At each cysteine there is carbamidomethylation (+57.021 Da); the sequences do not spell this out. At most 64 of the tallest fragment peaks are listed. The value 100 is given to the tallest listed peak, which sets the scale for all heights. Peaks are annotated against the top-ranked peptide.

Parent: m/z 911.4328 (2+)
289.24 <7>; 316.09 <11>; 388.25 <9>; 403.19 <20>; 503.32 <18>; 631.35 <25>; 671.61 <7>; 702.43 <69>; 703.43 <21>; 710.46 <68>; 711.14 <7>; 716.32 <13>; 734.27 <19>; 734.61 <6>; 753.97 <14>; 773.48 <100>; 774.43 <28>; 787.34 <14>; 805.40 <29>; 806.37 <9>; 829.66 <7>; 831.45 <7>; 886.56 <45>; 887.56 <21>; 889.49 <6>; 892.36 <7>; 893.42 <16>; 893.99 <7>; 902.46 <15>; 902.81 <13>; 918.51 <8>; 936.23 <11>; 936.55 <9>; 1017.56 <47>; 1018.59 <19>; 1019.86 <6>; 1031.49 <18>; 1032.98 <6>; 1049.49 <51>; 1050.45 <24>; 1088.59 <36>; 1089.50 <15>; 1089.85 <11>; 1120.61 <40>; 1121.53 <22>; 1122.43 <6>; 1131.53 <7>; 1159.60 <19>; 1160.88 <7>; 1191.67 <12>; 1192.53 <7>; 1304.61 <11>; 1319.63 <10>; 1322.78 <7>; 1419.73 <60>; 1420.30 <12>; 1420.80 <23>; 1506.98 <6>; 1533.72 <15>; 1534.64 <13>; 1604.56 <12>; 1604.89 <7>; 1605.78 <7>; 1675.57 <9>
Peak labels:
y3: 289.24
b3: 316.09
y4: 388.25
b4: 403.19
y5: 503.32
y6: 631.35
y7: 702.43
y7 13C: 703.43
y14 2+: 710.46
b7-H2O: 716.32
b7: 734.27
y15 2+: 753.97
y8: 773.48
y8 13C: 774.43
b8-H2O: 787.34
b8: 805.40
b8 13C: 806.37
y9: 886.56
y9 13C: 887.56
prec-H2O 2+: 902.46
b9: 936.55
y10: 1017.56
y10 13C: 1018.59
b10-H2O: 1031.49
b10: 1049.49
b10 13C: 1050.45
y11: 1088.59
y11 13C: 1089.50
b11: 1120.61
b11 13C: 1121.53
y12: 1159.60
b12: 1191.67
b12 13C: 1192.53
y13-H2O: 1304.61
b13: 1319.63
y13: 1322.78
y14: 1419.73
y15: 1506.98
b15: 1533.72
b15 13C: 1534.64
b16: 1604.89
b16 13C: 1605.78
ID: DEASPYAAMLAAQDVAAK
Estimated confidence: very high
PTMs: none | Formula: C78H124N20O28S | Monoisotopic mass: 1820.8615 Da | Error: -5.7 ppm | Matched intensity: 83% | Backbone bonds with an ion: 14 of 17 | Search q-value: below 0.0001 | Protein: 40S ribosomal protein S14 (AB1Y20_021180, A0AB34JHK8) | Protein positions: 67-84 | Species: Prymnesium parvum | Observed mass: 1820.851 Da | Order not shown by the fragments: D1-A3, A17-K18

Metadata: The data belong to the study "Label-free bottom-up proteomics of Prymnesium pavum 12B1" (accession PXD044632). The sample was sourced from Prymnesium parvum. Sample conditions: strain: 12B1; material: lyophilized cell pellet; extract: tryptic peptides (urea/SDS lysate). The digestion used trypsin. Peptides were fragmented with CID and the spectra were recorded on Orbitrap Fusion. Low-resolution MS/MS; allow 0.5 m/z on fragment masses.